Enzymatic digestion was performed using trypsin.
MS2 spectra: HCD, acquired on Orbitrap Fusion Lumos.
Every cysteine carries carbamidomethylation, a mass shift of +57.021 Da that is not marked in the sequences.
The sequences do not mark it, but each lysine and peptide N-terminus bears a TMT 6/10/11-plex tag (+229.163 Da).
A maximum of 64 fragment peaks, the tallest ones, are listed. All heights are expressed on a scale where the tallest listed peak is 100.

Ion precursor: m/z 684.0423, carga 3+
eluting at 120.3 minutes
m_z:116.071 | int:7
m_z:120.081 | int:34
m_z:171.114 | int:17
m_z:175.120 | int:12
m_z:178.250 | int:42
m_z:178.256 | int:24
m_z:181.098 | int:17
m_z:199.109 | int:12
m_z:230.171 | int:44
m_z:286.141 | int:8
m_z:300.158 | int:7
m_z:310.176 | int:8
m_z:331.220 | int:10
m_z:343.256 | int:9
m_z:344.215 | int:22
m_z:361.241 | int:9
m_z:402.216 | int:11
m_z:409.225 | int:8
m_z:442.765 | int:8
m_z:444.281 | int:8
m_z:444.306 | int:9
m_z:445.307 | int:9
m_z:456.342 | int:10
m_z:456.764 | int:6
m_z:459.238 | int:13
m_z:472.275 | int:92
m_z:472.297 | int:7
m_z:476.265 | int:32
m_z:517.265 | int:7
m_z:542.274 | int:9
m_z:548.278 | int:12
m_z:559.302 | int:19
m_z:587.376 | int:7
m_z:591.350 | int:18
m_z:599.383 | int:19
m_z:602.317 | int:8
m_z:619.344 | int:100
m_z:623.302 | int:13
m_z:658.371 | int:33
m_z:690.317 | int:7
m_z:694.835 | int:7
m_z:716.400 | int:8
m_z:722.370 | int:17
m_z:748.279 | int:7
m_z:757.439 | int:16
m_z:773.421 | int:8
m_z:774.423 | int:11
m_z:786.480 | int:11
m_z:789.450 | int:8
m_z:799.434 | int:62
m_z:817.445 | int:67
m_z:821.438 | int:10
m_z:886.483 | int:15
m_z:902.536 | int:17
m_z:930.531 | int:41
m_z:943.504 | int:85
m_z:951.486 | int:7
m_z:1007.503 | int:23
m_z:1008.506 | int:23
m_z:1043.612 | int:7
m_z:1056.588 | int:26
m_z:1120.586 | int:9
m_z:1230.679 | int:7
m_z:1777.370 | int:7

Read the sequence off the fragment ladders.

The precursor is at m/z 684.0423, its charge is 3+, and its neutral mass is 2049.105 Da.

y series | from C-terminus | start H2O + H+ (19.018):
y1 175.120: +156.102 = R
y(n) 476.265: +301.145 = an unresolved gap
y(n) 623.302: +147.037 = M(+15.99)
y(n) 722.370: +99.068 = V
y(n) 821.438: +99.068 = V
y(n) 1007.503: +186.065 = tentatively W, or A + D, or E + G, order unknown
y(n) 1120.586: +113.083 = L/I
Last y ion to whole peptide (MH+): 929.53 = an unresolved gap

Start at 1.007 (a proton) and follow the b series from the N-terminus:
b1 344.215: +343.208 = N with the terminal +229.16
b2 472.275: +128.060 = Q
b3 619.344: +147.069 = F
b4 716.400: +97.056 = P
b5 817.445: +101.045 = T
b6 930.531: +113.086 = L/I
b7 1043.612: +113.081 = L/I

From these steps alone: NQFPTLL[gap 186.065]VVM(+15.99)[gap 301.145]R. Mass does not tell L from I, so L stands for either.

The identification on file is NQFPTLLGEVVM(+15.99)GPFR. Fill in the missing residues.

Gap 186.065 -> GE (186.064)
Gap 301.145 -> GPF (301.143)
The whole peptide comes to 2049.092 Da, against 2049.105 measured.

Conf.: almost certain, 99%
Fragment assignments: y_1 (175.120), y_4 (476.265), y_5 (623.302), y_6 (722.370), y_7 (821.438), y_9 (1007.503), y_10 (1120.586), b_1 (344.215), b_2 (472.275), b_3 (619.344), b_4 (716.400), b_5 (817.445), b_6 (930.531), b_7 (1043.612), y_3-NH3 (402.216), y_4-NH3 (459.238), y_5-CH4SO (559.302), y_6-CH4SO (658.371), y_7-CH4SO (757.439), y_8-CH4SO (886.483), y_9-CH4SO (943.504), y_10-CH4SO (1056.588), b_3-NH3 (602.317), b_5-H2O (799.434), a_2 (444.281), a_3 (591.350), a_5 (789.450), a_6 (902.536), internal LG (171.114), internal PT-H2O (181.098), internal PT (199.109), internal GEV (286.141), internal LGE (300.158), immonium F (120.081), cleaved tag (230.171), y_9 isotope (1008.506)